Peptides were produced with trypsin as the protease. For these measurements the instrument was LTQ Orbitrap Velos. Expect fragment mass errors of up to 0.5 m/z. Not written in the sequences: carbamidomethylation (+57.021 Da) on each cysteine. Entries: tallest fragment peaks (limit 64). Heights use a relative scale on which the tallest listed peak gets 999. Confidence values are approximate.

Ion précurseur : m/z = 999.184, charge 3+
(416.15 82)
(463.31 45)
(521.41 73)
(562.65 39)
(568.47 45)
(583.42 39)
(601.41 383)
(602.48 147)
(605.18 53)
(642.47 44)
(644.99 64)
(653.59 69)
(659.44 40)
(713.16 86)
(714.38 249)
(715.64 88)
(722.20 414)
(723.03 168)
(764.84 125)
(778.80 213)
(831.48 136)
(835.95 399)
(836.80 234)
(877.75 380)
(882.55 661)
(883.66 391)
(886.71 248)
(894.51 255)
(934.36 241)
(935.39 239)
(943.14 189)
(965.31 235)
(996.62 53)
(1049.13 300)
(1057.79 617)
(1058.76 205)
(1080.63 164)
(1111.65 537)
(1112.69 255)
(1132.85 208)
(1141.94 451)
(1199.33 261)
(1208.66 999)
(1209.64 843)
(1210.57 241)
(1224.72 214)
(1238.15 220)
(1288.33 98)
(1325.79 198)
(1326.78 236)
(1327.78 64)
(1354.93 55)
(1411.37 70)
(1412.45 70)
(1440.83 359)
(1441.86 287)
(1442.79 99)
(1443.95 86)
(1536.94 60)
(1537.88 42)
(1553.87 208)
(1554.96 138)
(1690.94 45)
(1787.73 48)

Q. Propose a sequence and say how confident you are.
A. SNYRPLVSYQPHLDTLDNPAIGQQIR - 99%

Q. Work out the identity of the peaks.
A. {"y(5)": 601.41, "y(8)": 882.55, "y(9)": 996.62, "y(10)": 1111.65, "y(11)": 1224.72, "y(12)": 1325.79, "y(13)": 1440.83, "y(14)": 1553.87, "y(15)": 1690.94, "y(16)²⁺": 894.51, "y(22)²⁺": 1238.15, "b(4)": 521.41, "b(9)": 1080.63, "b(10)": 1208.66, "b(11)²⁺": 653.59, "b(12)²⁺": 722.20, "b(13)²⁺": 778.80, "b(14)²⁺": 835.95, "b(15)²⁺": 886.71, "b(16)²⁺": 943.14, "b(18)²⁺": 1057.79, "b(20)²⁺": 1141.94, "b(24)²⁺": 1354.93, "b(25)²⁺": 1411.37, "y(5)-H2O": 583.42, "y(14)-NH3": 1536.94, "b(7)²⁺ or y(3)": 416.15, "y(6) or b(6)-NH3": 714.38, "b(15)-H2O²⁺ or y(23)³⁺": 877.75, "b(20)-H2O²⁺ or y(20)²⁺": 1132.85, "y(5) iso1": 602.48, "y(8) iso1": 883.66, "y(10) iso1": 1112.69, "b(10) iso1": 1209.64, "y(13) iso1": 1441.86, "y(14) iso1": 1554.96}